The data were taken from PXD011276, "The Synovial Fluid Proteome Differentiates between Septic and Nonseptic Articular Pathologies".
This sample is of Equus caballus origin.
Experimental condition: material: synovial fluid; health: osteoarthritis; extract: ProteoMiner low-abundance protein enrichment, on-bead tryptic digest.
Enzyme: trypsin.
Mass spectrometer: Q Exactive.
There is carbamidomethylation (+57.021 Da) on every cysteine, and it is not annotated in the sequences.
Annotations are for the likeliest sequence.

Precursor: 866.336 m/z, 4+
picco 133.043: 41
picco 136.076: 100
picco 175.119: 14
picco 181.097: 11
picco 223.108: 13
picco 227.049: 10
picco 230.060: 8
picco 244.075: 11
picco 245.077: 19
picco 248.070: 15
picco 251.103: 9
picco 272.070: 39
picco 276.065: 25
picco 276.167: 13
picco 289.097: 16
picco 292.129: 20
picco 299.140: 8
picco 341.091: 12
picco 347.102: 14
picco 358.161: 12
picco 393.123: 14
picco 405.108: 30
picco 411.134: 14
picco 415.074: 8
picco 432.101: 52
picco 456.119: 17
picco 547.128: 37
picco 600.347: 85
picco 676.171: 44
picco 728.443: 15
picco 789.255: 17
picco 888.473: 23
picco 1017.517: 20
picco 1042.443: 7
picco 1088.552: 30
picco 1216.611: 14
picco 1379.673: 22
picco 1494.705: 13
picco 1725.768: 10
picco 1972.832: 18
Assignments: a1 at 133.043, immonium Y at 136.076, y1 at 175.119, int. SY-CO at 223.108, int. CS-H2O at 230.060, a2 at 244.075, int. DE at 245.077, int. CS at 248.070, int. SY at 251.103, b2 at 272.070, int. CD at 276.065, y2 at 276.167, int. YQ at 292.129, int. CAD at 347.102, int. DEL at 358.161, int. CSY-H2O at 393.123, int. CDE at 405.108, int. CSY at 411.134, b3-NH3 at 415.074, b3 at 432.101, b4 at 547.128, y5 at 600.347, b5 at 676.171, y6 at 728.443, b6 at 789.255, y7 at 888.473, y8 at 1017.517, y17-NH3(2+) at 1042.443, y9 at 1088.552, y10 at 1216.611, y11 at 1379.673, y12 at 1494.705, y14 at 1725.768, y16 at 1972.832
Candidate: CQ[Ammonia-loss]CDELCSYYQSCCADYQAECKPQVTR
ID confidence: 0.75
Runners-up: other (0.25)
Neutral mass: 3461.315 Da